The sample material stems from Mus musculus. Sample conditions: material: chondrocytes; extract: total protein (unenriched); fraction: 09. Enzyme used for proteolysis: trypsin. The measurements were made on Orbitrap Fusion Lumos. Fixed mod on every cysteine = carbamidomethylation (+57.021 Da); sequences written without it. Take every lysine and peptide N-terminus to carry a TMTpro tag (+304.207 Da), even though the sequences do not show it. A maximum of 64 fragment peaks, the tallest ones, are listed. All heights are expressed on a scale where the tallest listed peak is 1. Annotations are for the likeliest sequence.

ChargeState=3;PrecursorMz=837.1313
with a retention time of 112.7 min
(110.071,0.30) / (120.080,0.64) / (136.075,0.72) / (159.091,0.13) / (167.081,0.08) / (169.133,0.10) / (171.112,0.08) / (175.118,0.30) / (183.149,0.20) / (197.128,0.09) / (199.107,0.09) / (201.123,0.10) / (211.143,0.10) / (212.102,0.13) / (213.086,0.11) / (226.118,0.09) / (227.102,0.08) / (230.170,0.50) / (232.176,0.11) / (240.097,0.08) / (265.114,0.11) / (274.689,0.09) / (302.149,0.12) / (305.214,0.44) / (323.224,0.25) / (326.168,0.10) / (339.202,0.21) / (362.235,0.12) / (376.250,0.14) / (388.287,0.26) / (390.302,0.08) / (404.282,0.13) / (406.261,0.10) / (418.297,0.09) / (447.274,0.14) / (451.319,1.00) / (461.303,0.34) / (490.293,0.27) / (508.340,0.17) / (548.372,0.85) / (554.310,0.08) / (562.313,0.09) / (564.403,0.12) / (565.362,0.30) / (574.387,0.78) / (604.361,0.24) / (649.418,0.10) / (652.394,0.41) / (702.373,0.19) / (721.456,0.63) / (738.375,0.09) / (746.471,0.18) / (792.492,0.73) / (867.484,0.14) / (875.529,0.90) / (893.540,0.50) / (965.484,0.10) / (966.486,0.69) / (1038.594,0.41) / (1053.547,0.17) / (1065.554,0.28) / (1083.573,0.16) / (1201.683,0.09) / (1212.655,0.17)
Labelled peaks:
y1 +K 451.319
y2 +G 508.340
y3 +G 565.362
y4 +S 652.394
y6 +SQ 867.484
y8 +GE 1053.547
b1 +G 362.235
b2 +V 461.303
b3 +I 574.387
b4 +F 721.456
b5 +A 792.492
b6 +T 893.540
b6-H2O 875.529
b7-H2O 1038.594
b9-H2O 1212.655
internal-IG 171.112
internal-SL 201.123
imm F 120.080
imm Y 136.075
tag ion 305.214
Possible identities:
- GVIFATYSSLIGESQSGGK: 99%
Error: -0.0 ppm | Backbone bonds with an ion: 12 of 18 | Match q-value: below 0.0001 | From protein: Protein strawberry notch homolog 1 (Sbno1, Q689Z5) | Taxon: Mus musculus | Residues whose order the peaks leave open: Y7-I11, G12-E13, S14-Q15